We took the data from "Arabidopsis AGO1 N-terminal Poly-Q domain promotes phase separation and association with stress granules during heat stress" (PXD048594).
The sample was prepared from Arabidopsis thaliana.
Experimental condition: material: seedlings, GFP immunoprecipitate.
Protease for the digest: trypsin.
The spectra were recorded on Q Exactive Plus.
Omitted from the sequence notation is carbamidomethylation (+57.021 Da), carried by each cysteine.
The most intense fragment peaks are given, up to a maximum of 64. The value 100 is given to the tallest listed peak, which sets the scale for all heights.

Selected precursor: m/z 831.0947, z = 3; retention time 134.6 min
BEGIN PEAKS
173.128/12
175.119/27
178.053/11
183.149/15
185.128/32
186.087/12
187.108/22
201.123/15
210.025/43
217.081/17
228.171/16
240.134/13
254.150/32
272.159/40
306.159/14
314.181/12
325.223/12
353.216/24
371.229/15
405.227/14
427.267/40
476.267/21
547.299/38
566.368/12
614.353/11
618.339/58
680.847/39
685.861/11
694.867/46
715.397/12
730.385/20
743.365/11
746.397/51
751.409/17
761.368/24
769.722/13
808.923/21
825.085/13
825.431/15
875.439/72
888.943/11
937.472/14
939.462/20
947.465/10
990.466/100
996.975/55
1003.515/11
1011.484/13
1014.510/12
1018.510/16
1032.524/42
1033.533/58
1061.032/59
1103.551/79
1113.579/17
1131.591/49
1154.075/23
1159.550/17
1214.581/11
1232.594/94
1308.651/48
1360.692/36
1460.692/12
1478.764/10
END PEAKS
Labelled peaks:
y1	175.119
y2	306.159
y3	405.227
y4	476.267
y5	547.299
y6	618.339
y7	746.397
y8	875.439
y9	990.466
y10	1103.551
y11	1232.594
y12	1360.692
y12++	680.847
y13++	730.385
y16++	888.943
y17++	939.462
y18++	996.975
y19++	1061.032
y21++	1154.075
y21+++	769.722
b2	185.128
b3	272.159
b4	371.229
b6	614.353
b7	715.397
b10	1032.524
b11	1131.591
b13++	694.867
b14++	751.409
b15++	808.923
b17++	937.472
y11-H2O	1214.581
b3-H2O	254.150
b4-H2O	353.216
b10-H2O	1014.510
b11-H2O	1113.579
b13-H2O++	685.861
prec-H2O+++	825.085
int SV	187.108
int DT	217.081
int VK	228.171
Candidate: LASVKDTSTEVKELDEQAAAVMR 99%
Calculated monoisotopic mass: 2490.2636 Da; Mass error: -0.5 ppm; Intensity explained: 75%; Bond coverage: 19 of 22; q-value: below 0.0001; Observed mass: 2490.262 Da